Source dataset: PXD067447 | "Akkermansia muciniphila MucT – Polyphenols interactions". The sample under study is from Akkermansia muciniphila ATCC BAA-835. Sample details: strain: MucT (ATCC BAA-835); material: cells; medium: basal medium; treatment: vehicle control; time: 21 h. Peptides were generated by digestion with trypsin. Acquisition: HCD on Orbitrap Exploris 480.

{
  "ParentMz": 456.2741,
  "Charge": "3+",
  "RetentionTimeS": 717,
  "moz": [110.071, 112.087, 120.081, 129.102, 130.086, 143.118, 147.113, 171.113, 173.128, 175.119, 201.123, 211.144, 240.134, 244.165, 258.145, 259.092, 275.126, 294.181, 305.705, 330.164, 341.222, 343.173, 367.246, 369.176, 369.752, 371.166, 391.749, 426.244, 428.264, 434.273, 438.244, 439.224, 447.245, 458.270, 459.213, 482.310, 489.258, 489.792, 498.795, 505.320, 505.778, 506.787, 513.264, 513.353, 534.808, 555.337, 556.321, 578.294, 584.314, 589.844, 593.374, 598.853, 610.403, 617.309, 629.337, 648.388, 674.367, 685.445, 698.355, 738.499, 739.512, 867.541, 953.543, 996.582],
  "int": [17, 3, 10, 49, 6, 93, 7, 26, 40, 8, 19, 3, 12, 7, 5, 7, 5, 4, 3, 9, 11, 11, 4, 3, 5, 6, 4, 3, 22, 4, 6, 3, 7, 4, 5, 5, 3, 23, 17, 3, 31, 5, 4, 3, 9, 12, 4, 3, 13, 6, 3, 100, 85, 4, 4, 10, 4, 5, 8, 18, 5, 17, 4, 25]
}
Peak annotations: y1+ +K 147.113 | y2+ +P 244.165 | y4+ +LR 513.353 | y5+ +P 610.403 | y5++ 305.705 | y6+ +K 738.499 | y6++ 369.752 | y7+ +E 867.541 | y7++ 434.273 | y8+ +E 996.582 | y8++ 498.795 | y9++ +I 555.337 | y10++ +S 598.853 | y11++ +V 648.388 | b2+ +AV 171.113 | b3+ +S 258.145 | y1-H2O+ 129.102 | y1-NH3+ 130.086 | y5-NH3+ 593.374 | y8-H2O++ 489.792 | y10-H2O++ 589.844 | b3-H2O+ 240.134 | a2+ 143.118 | SI-CO internal 173.128 | SI internal 201.123 | PL internal 211.144 | EE internal 259.092 | SIE internal 330.164 | PLR internal 367.246 | Imm-R-NH3 112.087
Assignment: AVSIEEKPLRPK (secure)
Chemical formula: C61H107N17O18
Calculated mass: 1365.7980 Da
Explained intensity: 72%
Backbone bonds with an ion: 10 of 11
Measured neutral mass: 1365.800 Da
Residues the ladder does not order: L9-R10